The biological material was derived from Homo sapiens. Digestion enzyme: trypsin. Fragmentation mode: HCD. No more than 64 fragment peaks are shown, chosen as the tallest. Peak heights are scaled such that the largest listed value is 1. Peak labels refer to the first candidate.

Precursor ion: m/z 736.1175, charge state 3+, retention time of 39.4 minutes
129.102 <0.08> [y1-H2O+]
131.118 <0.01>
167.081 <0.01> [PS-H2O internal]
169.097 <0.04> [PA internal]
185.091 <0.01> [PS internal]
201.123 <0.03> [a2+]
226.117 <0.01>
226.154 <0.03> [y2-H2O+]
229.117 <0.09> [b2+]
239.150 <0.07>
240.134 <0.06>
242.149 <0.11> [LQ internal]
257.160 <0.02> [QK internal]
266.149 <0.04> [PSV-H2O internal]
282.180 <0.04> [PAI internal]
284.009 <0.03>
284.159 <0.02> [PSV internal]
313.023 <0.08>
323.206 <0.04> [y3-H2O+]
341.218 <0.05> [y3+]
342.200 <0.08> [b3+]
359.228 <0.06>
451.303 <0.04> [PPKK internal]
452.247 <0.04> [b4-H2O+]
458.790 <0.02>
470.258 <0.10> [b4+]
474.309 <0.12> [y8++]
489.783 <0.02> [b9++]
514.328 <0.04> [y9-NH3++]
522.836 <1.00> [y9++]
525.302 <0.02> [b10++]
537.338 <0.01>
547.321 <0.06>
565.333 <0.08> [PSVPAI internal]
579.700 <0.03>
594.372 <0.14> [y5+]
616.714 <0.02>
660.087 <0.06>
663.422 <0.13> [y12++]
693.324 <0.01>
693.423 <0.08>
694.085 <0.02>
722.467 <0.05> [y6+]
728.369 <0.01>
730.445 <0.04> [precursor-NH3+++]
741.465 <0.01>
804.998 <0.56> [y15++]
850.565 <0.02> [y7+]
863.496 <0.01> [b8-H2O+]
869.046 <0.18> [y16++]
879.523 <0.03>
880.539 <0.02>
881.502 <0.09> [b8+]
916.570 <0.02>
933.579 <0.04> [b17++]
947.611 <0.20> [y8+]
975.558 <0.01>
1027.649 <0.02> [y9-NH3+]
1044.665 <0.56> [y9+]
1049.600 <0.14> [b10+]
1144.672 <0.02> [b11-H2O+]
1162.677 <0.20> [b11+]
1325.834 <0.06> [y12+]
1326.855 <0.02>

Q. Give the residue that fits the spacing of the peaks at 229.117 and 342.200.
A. With a residue mass of 113.084, leucine or isoleucine (L/I) matches the gap of 113.083.

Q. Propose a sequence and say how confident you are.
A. LDLQKPSVPAIPPKKPRPPK
Assignment confidence: 99%
Could also be: -

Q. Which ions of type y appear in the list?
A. y3, y5, y6, y7, y8, y9, y12, y15 and y16.

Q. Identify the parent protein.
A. SH3 domain-containing kinase-binding protein 1 (SH3KBP1, Q96B97), residues 388 to 407.